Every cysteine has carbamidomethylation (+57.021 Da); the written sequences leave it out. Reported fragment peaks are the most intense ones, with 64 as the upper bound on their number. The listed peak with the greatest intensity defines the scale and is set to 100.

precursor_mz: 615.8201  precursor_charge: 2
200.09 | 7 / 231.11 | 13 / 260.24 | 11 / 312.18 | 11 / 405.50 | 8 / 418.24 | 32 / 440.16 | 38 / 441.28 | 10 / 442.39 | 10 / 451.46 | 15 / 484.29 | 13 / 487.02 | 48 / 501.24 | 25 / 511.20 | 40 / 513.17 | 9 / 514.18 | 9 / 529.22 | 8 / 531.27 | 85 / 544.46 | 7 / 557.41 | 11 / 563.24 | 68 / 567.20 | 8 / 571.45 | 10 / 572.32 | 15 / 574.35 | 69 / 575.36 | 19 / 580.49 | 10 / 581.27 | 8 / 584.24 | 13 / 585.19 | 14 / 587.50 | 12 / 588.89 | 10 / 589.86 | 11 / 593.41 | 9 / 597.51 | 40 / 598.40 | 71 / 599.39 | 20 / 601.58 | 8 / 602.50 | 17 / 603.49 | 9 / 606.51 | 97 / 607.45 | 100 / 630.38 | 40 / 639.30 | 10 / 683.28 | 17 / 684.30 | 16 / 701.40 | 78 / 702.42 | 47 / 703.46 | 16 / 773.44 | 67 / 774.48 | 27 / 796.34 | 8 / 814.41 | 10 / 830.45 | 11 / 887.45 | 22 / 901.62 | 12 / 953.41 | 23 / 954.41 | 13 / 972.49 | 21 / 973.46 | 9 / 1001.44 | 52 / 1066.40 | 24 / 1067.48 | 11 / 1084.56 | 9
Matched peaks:
260.24 y2
574.35 y5
702.42 y6
773.44 y7
901.62 y8
451.46 y8(2+)
972.49 y9
487.02 y9(2+)
529.22 b5
1084.56 b10
312.18 b3-18
440.16 b4-18
511.20 b5-18
639.30 b6-18
953.41 b9-18
231.11 a2
501.24 a5
606.51 prec-18(2+)
441.28 b4-18+i
575.36 y5+i
703.46 y6+i
774.48 y7+i
973.46 y9+i
First choice: EEAQAQSNLIK
Probability: 99%
PTMs: none
Intensity explained: 40%
Backbone bonds with an ion: 7 of 10
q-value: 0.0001
Species: Magallana gigas
Precursor neutral mass: 1229.626 Da
Order taken from the database: S7-L9

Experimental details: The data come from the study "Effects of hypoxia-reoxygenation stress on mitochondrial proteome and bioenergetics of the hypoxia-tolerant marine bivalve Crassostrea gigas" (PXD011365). Sample organism: Magallana gigas. The sample: material: gill mitochondria; extract: phosphoprotein-enriched mitochondrial proteins. Proteolytic enzyme: trypsin. Low-resolution MS/MS; allow 0.5 m/z on fragment masses.